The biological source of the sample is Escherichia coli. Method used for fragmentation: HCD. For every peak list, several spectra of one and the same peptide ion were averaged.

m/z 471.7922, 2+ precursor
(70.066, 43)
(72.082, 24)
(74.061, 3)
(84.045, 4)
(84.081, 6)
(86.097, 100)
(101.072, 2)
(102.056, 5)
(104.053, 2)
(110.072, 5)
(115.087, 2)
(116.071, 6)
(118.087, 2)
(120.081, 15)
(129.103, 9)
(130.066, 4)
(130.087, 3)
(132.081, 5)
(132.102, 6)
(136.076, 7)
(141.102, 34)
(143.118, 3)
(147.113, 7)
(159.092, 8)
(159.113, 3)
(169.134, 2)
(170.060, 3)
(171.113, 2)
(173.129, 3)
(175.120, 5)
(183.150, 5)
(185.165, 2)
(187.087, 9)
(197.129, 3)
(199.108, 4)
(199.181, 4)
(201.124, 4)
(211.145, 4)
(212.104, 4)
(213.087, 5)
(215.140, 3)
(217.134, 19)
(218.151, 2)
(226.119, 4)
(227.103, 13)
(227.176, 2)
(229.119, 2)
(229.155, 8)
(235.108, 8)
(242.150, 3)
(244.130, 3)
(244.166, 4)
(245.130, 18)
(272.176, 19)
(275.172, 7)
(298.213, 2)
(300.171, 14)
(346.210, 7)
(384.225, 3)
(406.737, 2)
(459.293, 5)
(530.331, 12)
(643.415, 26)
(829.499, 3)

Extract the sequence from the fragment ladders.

Precursor: m/z 471.7922; charge: 2+; neutral mass: 941.570 Da.

y ions, from the C-terminus, starting at water plus a proton (19.018):
y1 147.113: +128.095 = K
y2 218.151: +71.038 = A
y3 275.172: +57.021 = G
y4 346.210: +71.038 = A
y5 459.293: +113.083 = L/I
y6 530.331: +71.038 = A
y7 643.415: +113.084 = L/I
y8 829.499: +186.084 = W
Delta mass, final y ion to intact peptide (MH+): 113.08 = L/I

The matched peptide is LWLALAGAK, calculated mass 941.570 Da. The steps do not tell L from I, so the letters chosen there are not shown by the ladders.

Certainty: 0.99
Fragment ions: 84.08 is Imm-K-NH3; 86.10 is Imm-L/I; 129.10 is y1-H2O; 130.09 is y1-NH3; 147.11 is y1; 159.09 is Imm-W; 201.12 is y2-NH3; 218.15 is y2; 242.15 is int LAG; 272.18 is a2; 275.17 is y3; 298.21 is int LAL; 300.17 is b2; 346.21 is y4; 406.74 is y8-NH3++; 459.29 is y5; 530.33 is y6; 643.42 is y7; 829.50 is y8